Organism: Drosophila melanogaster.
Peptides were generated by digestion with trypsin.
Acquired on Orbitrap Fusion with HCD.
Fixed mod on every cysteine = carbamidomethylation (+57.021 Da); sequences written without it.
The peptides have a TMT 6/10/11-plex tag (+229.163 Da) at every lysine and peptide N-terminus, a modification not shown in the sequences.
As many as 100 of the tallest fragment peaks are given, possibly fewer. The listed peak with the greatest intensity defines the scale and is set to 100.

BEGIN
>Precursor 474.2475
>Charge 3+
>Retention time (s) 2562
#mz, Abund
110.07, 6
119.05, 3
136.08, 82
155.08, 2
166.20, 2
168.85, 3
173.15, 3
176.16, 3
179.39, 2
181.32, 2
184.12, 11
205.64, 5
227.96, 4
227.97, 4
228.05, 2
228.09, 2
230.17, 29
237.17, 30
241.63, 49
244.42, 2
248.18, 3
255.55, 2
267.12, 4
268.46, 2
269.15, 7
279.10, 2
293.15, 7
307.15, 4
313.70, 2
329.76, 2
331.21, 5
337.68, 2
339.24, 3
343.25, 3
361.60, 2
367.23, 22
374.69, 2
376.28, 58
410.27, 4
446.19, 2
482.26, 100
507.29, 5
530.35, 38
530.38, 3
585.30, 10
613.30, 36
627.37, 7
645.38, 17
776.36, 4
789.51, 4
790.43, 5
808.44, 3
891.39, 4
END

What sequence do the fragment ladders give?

Precursor (3+) at m/z 474.2475: neutral mass 1419.721 Da.

y ions read from the C-terminal end; the starting point is water plus a proton (19.018):
y1 376.28: +357.26 = K(+229.16)
y3 530.35: +154.07 = a gap, perhaps G + P
y4 645.38: +115.03 = D
y5 808.44: +163.06 = Y
What is left from the last y ion to MH+: 612.29 = unidentified residues

b series, read from the N-terminus, beginning at a proton (1.007):
b1 367.23: +366.22 = H with the terminal +229.16
b2 482.26: +115.03 = D
b3 613.30: +131.04 = M
b4 776.36: +163.06 = Y
b5 891.39: +115.03 = D
End of the b ladder to MH+ - H2O: 511.33 = unidentified residues

Combined: HDMYD[154.07]K. These steps give only the mass of each gap.

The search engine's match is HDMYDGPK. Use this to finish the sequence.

The gap of 154.07 is GP, calculated 154.074.
The peptide's calculated mass is 1419.722 Da.

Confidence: 99%
Peak annotations: 110.07 -> immonium H; 136.08 -> immonium Y; 155.08 -> internal GP; 184.12 -> b1^2+; 230.17 -> tag ion; 237.17 -> y2^2+; 241.63 -> b2^2+; 279.10 -> internal YD; 307.15 -> b3^2+; 339.24 -> a1; 367.23 -> b1; 376.28 -> y1; 446.19 -> b5^2+; 482.26 -> b2; 530.35 -> y3; 585.30 -> a3; 613.30 -> b3; 627.37 -> y4-18; 645.38 -> y4; 776.36 -> b4; 790.43 -> y5-18; 808.44 -> y5; 891.39 -> b5